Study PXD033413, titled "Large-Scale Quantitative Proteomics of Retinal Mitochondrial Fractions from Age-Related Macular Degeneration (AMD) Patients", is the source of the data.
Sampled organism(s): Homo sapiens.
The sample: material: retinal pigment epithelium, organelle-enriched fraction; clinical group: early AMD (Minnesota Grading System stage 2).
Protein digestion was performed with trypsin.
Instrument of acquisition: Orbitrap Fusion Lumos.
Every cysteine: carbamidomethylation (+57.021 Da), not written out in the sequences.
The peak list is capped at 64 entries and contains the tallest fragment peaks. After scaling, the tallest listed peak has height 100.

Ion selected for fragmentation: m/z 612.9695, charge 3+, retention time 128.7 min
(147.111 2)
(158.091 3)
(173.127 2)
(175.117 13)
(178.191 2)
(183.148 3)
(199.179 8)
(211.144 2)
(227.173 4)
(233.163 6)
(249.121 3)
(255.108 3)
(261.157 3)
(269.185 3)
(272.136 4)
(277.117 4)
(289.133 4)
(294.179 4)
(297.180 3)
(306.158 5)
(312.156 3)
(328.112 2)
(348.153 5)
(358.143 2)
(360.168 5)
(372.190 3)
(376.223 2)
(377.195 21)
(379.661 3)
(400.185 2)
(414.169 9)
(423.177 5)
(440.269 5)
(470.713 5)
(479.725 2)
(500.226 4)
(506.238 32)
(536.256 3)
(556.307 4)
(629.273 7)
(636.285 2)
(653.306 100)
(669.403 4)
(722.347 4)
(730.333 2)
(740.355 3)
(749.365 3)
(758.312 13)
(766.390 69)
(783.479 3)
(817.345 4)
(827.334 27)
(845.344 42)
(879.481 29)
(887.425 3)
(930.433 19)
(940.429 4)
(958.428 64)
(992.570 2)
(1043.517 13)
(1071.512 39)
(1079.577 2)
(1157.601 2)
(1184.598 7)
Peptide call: DRPMEESLLLFEAMR (99%)
Modifications: none
Molecular formula: C79H129N21O25S2
Monoisotopic mass: 1835.8910 Da
Precursor mass error: -2.3 ppm
Protein: Glutamine--tRNA ligase (QARS1, P47897)
Protein positions: 377-391
Organism: Homo sapiens
Measured neutral mass: 1835.887 Da
Residues the ladder does not order: D1-R2, P3-M4
Fragment matches:
- y1-NH3, 158.091
- y1, 175.117
- int LL-CO, 199.179
- int LL, 227.173
- int LF-CO, 233.163
- int FE-CO, 249.121
- b2-NH3, 255.108
- int LF, 261.157
- b2, 272.136
- int FE, 277.117
- y2-NH3, 289.133
- y2, 306.158
- int FEA, 348.153
- int PME, 358.143
- y3-NH3, 360.168
- y3, 377.195
- b6^2, 379.661
- b7-H2O^2, 414.169
- b7^2, 423.177
- b8-H2O^2, 470.713
- b8^2, 479.725
- b4, 500.226
- y4, 506.238
- b9^2, 536.256
- b5, 629.273
- y5-NH3, 636.285
- y5, 653.306
- b12-NH3^2, 722.347
- y6-NH3, 749.365
- b6, 758.312
- y6, 766.390
- a7, 817.345
- b7-H2O, 827.334
- b7, 845.344
- y7, 879.481
- a8, 930.433
- b8-H2O, 940.429
- b8, 958.428
- y8, 992.570
- a9, 1043.517
- b9, 1071.512
- y9, 1079.577
- b10, 1184.598